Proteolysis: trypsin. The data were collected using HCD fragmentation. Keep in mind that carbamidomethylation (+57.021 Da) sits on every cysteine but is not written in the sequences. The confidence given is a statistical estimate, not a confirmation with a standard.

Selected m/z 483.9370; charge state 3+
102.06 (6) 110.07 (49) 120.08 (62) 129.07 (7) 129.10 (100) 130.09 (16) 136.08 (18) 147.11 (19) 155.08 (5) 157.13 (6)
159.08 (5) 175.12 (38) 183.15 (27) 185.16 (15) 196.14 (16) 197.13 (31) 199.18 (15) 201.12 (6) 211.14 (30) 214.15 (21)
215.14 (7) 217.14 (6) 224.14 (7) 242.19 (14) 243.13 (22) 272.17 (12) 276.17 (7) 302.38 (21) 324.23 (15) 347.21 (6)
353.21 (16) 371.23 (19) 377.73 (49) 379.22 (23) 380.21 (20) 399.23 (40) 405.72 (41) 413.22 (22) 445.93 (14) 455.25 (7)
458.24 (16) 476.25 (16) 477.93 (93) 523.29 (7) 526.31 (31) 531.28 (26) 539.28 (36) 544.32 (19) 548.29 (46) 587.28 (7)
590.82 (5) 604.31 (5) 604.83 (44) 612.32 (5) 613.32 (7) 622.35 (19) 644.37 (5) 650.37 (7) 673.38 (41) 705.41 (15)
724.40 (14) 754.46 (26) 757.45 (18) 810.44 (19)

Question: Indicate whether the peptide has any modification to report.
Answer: None to report.

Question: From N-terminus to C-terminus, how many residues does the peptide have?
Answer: The peptide has 12 residues.

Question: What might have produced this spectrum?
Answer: QILEGVHFLHTR
Posterior probability: 99%

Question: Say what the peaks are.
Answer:
477.93,p-H2O^3+
120.08,imm(F)
110.07,imm(H)
548.29,y9^2+
604.83,y10^2+
405.72,y6^2+
673.38,y5
399.23,int(LEGV)
175.12,y1
539.28,y9-H2O^2+
526.31,y4
243.13,int(LE)
413.22,y3
214.15,a2
380.21,b7-H2O^2+
622.35,b6-H2O
810.44,y6
276.17,y2
455.25,y7^2+
215.14,int(LE-CO)
523.29,b5-H2O
224.14,b2-H2O
102.06,imm(E)

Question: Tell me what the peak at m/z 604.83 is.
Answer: m/z 604.83 is y10^2+: the last 10 residues (LEGVHFLHTR), charge 2+.

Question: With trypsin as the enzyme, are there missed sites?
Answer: Missed sites: 0.